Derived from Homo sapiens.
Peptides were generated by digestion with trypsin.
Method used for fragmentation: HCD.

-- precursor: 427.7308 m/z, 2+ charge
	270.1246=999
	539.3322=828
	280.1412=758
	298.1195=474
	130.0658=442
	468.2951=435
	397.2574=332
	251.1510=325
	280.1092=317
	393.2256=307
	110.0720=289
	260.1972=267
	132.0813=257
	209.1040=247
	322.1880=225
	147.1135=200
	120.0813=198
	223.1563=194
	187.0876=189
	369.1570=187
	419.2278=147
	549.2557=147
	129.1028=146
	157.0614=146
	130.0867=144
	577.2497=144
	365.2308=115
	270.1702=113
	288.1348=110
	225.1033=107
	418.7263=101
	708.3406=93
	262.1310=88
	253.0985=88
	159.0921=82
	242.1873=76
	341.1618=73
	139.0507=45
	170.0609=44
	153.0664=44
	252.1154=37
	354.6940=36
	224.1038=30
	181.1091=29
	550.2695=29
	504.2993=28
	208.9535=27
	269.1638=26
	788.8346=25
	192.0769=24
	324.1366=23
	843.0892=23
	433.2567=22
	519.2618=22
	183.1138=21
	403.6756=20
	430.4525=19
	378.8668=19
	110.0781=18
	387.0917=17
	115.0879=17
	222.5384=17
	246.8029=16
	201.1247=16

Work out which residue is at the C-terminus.
Lysine [K].

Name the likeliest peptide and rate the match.
EWAAHIK
Confidence: 0.99

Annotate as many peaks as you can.
110.0720 = H immonium; 129.1028 = y1-H2O; 130.0867 = y1-NH3; 147.1135 = y1; 159.0921 = W immonium; 242.1873 = y2-H2O; 260.1972 = y2; 270.1702 = y5^2; 280.1412 = int AAH; 288.1348 = a2; 298.1195 = b2-H2O; 322.1880 = int AHI; 354.6940 = y6-NH3^2; 369.1570 = b3-H2O; 393.2256 = int AAHI; 397.2574 = y3; 418.7263 = precursor-H2O^2; 468.2951 = y4; 539.3322 = y5; 577.2497 = b5-H2O

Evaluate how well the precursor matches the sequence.
With a calculated m/z of 427.7296, the error comes to +2.8 ppm.

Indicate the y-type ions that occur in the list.
y1, y2, y3, y4 and y5.